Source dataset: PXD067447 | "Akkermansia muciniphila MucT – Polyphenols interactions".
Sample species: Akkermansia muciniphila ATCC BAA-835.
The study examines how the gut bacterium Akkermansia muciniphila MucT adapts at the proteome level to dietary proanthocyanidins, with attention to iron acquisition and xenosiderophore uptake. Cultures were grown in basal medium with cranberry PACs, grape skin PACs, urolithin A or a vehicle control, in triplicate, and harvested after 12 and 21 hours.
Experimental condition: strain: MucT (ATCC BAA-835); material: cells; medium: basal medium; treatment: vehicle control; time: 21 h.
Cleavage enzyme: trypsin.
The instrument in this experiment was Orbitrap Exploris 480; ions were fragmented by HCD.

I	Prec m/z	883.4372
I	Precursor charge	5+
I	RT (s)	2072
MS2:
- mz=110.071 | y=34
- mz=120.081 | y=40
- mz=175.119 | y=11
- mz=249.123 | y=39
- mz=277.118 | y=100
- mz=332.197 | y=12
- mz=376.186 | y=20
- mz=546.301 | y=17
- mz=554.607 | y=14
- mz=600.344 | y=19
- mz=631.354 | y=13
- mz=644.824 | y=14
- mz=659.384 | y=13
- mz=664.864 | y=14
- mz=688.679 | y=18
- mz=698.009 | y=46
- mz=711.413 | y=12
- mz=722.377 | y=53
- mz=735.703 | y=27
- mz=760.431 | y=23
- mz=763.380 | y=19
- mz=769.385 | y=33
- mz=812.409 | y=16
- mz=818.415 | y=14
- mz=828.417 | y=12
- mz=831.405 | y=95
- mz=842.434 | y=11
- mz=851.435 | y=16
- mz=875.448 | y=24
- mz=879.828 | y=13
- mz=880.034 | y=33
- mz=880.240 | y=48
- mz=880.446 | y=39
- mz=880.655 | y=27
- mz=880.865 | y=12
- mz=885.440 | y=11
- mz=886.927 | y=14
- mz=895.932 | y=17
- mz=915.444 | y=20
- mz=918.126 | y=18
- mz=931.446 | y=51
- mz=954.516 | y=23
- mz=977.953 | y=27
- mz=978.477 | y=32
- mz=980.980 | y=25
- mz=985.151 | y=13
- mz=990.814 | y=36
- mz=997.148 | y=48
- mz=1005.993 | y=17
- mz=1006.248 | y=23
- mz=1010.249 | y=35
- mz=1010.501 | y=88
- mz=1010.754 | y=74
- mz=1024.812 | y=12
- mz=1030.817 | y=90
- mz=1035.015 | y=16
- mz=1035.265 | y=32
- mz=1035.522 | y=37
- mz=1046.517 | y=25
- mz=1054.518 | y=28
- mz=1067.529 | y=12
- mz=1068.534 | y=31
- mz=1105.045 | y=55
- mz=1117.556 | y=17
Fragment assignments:
- 277.12: b2
- 831.41: y15 2+
- 1105.05: y20 2+
- 722.38: b12 2+
- 931.45: y17 2+
- 880.24: precursor-NH3 5+ 13C
- 698.01: b18 3+
- 120.08: Imm-F
- 880.45: precursor-NH3 5+ 13C2
- 249.12: a2
- 990.81: y27 3+
- 110.07: Imm-H
- 769.39: b20 3+
- 880.03: precursor-NH3 5+
- 1054.52: y19 2+
- 735.70: b19 3+
- 1046.52: b18 2+
- 980.98: y18 2+
- 760.43: y7
- 954.52: y9
- 376.19: b3
- 600.34: b10 2+
- 918.13: b24 3+
- 546.30: y5
- 895.93: y16 2+
- 851.44: b22 3+
- 554.61: y15 3+
- 886.93: y16-H2O 2+
- 664.86: b11 2+
- 644.82: y12 2+
- 818.42: b21 3+
- 659.38: y6
- 879.83: precursor-H2O 5+
- 711.41: int(PSRLEK)
- 885.44: b15 2+
- 175.12: y1
Candidate: FEVPSRLEKIEDPNDANHLTFVAEPFENGYGHTLGNSLR
Reliability: near certain, 99%
Modified residues: none | Chemical formula: C196H294N54O63 | Monoisotopic mass: 4412.1462 Da | Matched intensity: 58% | Bonds covered: 19 of 38 | Observed mass: 4412.150 Da | Order not shown by the fragments: F1-E2, P4-I10, P13-D15, A16-H18, P25-E27, N28-Y30, G31-H32, G35-L38